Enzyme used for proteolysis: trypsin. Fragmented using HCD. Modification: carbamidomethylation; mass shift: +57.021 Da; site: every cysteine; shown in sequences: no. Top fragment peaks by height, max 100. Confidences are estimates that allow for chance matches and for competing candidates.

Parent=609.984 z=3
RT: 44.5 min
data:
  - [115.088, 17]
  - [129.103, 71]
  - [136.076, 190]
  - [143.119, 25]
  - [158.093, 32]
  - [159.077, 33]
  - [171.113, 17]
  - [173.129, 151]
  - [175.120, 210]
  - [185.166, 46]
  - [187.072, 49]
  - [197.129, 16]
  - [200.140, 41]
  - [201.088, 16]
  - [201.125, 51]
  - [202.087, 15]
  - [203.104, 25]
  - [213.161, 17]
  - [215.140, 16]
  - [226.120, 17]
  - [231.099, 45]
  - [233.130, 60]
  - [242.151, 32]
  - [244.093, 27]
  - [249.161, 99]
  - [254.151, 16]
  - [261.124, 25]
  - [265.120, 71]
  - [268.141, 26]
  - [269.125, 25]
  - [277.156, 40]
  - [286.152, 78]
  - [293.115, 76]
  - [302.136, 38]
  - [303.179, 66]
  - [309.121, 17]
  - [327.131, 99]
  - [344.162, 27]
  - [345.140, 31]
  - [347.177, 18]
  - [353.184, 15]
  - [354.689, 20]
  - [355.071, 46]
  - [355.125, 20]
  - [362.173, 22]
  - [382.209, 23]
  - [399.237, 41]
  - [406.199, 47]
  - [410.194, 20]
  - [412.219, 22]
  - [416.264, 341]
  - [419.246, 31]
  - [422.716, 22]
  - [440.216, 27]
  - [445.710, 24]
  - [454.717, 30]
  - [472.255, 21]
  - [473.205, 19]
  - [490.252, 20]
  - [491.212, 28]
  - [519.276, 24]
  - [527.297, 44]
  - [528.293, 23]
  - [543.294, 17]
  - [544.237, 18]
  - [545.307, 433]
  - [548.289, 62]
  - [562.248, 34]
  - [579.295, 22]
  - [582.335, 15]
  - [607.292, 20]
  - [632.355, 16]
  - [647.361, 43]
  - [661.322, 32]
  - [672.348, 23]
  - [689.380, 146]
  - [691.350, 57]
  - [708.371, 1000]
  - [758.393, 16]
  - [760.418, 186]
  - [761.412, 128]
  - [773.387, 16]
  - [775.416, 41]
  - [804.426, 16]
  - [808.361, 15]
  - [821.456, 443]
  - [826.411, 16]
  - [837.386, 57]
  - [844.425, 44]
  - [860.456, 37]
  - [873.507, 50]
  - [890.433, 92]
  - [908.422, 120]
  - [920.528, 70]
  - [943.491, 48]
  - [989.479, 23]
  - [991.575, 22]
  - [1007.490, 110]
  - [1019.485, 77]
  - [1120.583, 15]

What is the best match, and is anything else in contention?
  AKM[Oxidation]PYTEAVIYEIQR, probability 99%

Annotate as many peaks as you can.
y1 = 175.120, y2 = 303.179, y3 = 416.264, y4 = 545.307, y5 = 708.371, y5++ = 354.689, y6 = 821.456, y7 = 920.528, b2 = 200.140, b3 = 347.177, b5 = 607.292, b7 = 837.386, b8 = 908.422, b8++ = 454.717, b9 = 1007.490, b10 = 1120.583, y1-NH3 = 158.093, y2-NH3 = 286.152, y3-NH3 = 399.237, y4-H2O = 527.297, y5-NH3 = 691.350, y6-NH3 = 804.426, b5-CH4SO = 543.294, b7-CH4SO = 773.387, b7-H2O++ = 410.194, b8-CH4SO = 844.425, b8-H2O++ = 445.710, b9-CH4SO = 943.491, b9-H2O = 989.479, a5 = 579.295, internal-AV-CO = 143.119, internal-AV = 171.113, internal-VI-CO = 185.166, internal-EA = 201.088, internal-TE-CO = 203.104, internal-VI = 213.161, internal-TE = 231.099, internal-PY-CO = 233.130, internal-IQ = 242.151, internal-IY-CO = 249.161, internal-PY = 261.124, internal-YT = 265.120, internal-IY = 277.156, internal-YE = 293.115, internal-TEA = 302.136, internal-PYT-H2O = 344.162, internal-PYT = 362.173, internal-IYE = 406.199, internal-PYTEAV = 661.322, Imm-Y = 136.076

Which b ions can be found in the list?
b2, b3, b5, b7, b8, b9 and b10.